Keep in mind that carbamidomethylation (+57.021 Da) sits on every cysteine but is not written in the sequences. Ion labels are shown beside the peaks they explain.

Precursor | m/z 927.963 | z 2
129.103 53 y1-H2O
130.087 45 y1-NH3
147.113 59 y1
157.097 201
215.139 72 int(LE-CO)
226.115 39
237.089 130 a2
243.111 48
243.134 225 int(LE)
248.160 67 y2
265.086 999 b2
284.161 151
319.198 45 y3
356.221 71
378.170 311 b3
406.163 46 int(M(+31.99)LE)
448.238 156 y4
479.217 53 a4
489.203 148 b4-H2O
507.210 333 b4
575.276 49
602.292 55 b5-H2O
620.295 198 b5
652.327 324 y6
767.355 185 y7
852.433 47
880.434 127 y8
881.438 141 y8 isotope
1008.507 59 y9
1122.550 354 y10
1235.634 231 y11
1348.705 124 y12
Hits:
1. TM(+31.99)LELLNQLDGFEATK 90%
Mods: dioxidation on M2 | Elemental formula: C80H131N19O29S | Theoretical neutral mass: 1853.9081 Da | Intensity explained: 88% | From protein: 26S proteasome regulatory subunit 8 (PSMC5, P62195) | Residues: 272-287 | Organism: Homo sapiens | Neutral mass: 1853.911 Da

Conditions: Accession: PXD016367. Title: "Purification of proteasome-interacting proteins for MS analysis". Sample from Homo sapiens. Formaldehyde cross-linking, lysis with bortezomib, anti-FLAG agarose pull-down, 3xFLAG peptide elution, decrosslinking in LDS buffer, short SDS-PAGE, in-gel trypsin digestion, LC-MS/MS on Q Exactive. Sample details: strain: HCT116; material: cells; genotype: PSMD6-EGFP-3xFLAG knock-in (homozygous); treatment: formaldehyde cross-linking 0.2%; extract: anti-FLAG pull-down, FLAG peptide elution. enzyme=trypsin. Peptides were fragmented with HCD and the spectra were recorded on Q Exactive.